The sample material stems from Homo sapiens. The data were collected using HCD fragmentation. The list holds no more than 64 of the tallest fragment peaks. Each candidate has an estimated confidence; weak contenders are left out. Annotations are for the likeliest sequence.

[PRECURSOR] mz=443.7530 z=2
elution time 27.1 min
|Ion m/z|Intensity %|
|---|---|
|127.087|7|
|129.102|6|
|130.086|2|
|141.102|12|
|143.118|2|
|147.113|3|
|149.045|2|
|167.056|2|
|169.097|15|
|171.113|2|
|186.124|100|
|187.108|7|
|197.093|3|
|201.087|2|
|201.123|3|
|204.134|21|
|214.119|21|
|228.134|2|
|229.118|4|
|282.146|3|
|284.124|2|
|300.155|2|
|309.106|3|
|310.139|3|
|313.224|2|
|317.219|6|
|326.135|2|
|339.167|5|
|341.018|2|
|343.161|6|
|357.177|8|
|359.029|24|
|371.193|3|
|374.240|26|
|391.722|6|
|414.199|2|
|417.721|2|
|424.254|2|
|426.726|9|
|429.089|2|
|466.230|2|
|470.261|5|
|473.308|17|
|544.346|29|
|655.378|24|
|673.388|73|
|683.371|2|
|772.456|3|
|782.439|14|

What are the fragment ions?
186.124 a2 | 673.388 y7 | 544.346 y6 | 374.240 y4 | 655.378 y7-H2O | 214.119 b2 | 204.134 y2 | 473.308 y5 | 357.177 int EAVG | 187.108 y2-NH3 | 317.219 y3 | 343.161 b3 | 129.102 y1-H2O | 229.118 int VE | 147.113 y1 | 282.146 int VEA-H2O | 197.093 b2-NH3 | 772.456 y8 | 201.123 int VE-CO | 414.199 b4 | 143.118 int AV-CO | 130.086 y1-NH3 | 683.371 b7 | 300.155 int VEA | 228.134 int AVG | 326.135 b3-NH3 | 171.113 int AV | 201.087 int EA

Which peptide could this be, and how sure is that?
NVEAVGIGK
Match confidence: secure

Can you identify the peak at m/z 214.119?
Peak m/z 214.119 -> b2: the first 2 residues (NV), charge 1+.

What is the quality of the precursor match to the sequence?
Taking 443.7533 as the calculated m/z, the error equals -0.6 ppm.